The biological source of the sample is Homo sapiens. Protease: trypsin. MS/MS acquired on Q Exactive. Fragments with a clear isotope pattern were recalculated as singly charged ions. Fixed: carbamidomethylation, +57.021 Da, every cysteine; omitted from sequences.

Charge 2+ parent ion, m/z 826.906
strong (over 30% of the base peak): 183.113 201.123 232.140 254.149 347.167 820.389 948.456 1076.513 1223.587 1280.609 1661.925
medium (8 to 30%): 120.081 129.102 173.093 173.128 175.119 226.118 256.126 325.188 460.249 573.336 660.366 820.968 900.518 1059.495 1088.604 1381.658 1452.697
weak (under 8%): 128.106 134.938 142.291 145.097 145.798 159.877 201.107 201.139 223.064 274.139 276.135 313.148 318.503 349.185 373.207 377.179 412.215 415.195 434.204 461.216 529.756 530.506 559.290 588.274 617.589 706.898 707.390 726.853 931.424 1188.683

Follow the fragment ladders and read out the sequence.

From precursor m/z 826.906 and charge 2+, the neutral mass comes to 1651.797 Da.

Beginning at water plus a proton (19.018), read the y ions from the C-terminus:
y1 175.119: +156.101 = R
y2 232.140: +57.021 = G
y3 347.167: +115.027 = D
y4 460.249: +113.082 = L/I
y5 573.336: +113.087 = L/I
y6 660.366: +87.030 = S
y7 820.389: +160.023 = C(+57.02)
y8 948.456: +128.067 = Q
y9 1076.513: +128.057 = Q
y10 1223.587: +147.074 = F
y11 1280.609: +57.022 = G
y12 1381.658: +101.049 = T
y13 1452.697: +71.039 = A
From the last y ion to the whole peptide (MH+): 200.11 = a gap that could be L/I + S, or T + V

The b-ion series, read from the N-terminus, with a start of 1.007 (one proton):
b2 201.123: +200.116 = a gap that could be L/I + S, or T + V
b4 373.207: +172.084 = a gap that could be A + T

Reading, N- to C-terminus: [200.116 Da]ATGFQQCSLLDGR (unresolved stretches are given as masses). I and L are not distinguished.

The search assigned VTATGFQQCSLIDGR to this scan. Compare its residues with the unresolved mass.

200.116 Da is VT, whose residues add up to 200.116.
Whole peptide: calculated 1651.799 Da, measured 1651.797.

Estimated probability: 0.99
What each peak is: 175.119 -> y1; 232.140 -> y2; 347.167 -> y3; 460.249 -> y4; 573.336 -> y5; 660.366 -> y6; 820.389 -> y7; 948.456 -> y8; 1076.513 -> y9; 1223.587 -> y10; 1280.609 -> y11; 1381.658 -> y12; 1452.697 -> y13; 726.853 -> y13(2+); 201.123 -> b2; 373.207 -> b4; 931.424 -> y8-17; 1059.495 -> y9-17; 529.756 -> y9-18(2+); 183.113 -> b2-18; 254.149 -> b3-18; 412.215 -> b5-18; 559.290 -> b6-18; 173.128 -> a2; 145.097 -> int. TA-28; 173.093 -> int. TA; 274.139 -> int. TAT; 276.135 -> int. FQ; 377.179 -> int. ATGF; 434.204 -> int. TGFQ; 461.216 -> int. GFQQ; 120.081 -> imm F